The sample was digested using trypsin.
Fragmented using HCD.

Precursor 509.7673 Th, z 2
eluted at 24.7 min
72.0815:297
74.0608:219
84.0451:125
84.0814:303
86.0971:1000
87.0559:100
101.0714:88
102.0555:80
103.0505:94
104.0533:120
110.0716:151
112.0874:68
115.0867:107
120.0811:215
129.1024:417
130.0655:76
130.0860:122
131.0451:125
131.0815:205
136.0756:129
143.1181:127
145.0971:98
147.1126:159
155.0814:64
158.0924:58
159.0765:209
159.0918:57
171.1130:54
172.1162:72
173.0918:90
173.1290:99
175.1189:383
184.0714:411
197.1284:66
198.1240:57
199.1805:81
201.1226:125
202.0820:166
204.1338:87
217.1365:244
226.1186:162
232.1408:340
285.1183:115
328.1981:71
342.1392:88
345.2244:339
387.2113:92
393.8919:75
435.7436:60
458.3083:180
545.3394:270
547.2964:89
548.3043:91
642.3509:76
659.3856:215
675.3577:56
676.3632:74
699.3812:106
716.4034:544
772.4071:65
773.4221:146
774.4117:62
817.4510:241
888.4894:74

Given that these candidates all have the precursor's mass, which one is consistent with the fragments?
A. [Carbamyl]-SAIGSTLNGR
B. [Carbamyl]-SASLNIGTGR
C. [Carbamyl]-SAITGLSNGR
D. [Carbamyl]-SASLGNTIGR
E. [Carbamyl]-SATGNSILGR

Option E. Matched fragment ions of the b and y series: 6 for A, 6 for B, 6 for C, 7 for D and 11 for E.

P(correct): 0.99
Annotation:
175.1189 y1
232.1408 y2
345.2244 y3
458.3083 y4
545.3394 y5
659.3856 y6
716.4034 y7
817.4510 y8
888.4894 y9
131.0451 b1
202.0820 b2
158.0924 y1-NH3
328.1981 y3-NH3
642.3509 y6-NH3
699.3812 y7-NH3
435.7436 y9-H2O²⁺
184.0714 b2-H2O
285.1183 b3-H2O
342.1392 b4-H2O
103.0505 a1
131.0815 int. TG-CO
143.1181 int. LG-CO
145.0971 int. AT-CO
155.0814 int. AT-H2O
159.0765 int. TG
171.1130 int. LG
173.0918 int. AT
173.1290 int. SI-CO
201.1226 int. SI
74.0608 imm(T)
86.0971 imm(L/I)
87.0559 imm(N)
112.0874 imm(R-NH3)